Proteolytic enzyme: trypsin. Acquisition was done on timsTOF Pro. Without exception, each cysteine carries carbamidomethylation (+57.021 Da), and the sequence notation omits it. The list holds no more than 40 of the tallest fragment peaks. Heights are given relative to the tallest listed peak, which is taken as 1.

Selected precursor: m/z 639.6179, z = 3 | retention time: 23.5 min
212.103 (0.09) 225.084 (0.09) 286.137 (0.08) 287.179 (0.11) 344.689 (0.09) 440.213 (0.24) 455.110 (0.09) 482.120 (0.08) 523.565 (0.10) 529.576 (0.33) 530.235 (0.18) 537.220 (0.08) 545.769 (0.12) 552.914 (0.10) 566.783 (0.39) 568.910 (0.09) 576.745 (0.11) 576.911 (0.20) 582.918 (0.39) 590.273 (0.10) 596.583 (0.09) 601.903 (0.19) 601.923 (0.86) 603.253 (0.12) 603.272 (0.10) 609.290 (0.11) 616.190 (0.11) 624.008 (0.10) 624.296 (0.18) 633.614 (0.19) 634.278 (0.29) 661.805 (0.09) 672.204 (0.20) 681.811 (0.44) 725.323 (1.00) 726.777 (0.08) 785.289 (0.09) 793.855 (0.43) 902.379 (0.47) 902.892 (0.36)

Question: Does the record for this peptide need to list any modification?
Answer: None.

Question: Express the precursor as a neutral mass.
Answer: 1915.832 Da; that is (m/z − 1.00728) times 3.

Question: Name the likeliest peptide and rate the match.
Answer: IGCHSDDLGNCDELRR, 99%

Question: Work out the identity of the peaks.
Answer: 287.179 y4++ | 344.689 y5++ | 529.576 y13+++ | 537.220 b5-H2O | 566.783 y9++ | 582.918 y14+++ | 601.923 y15+++ | 624.296 y10++ | 633.614 p-H2O+++ | 681.811 y11++ | 725.323 y12++ | 785.289 b7 | 793.855 y13++ | 902.379 y15++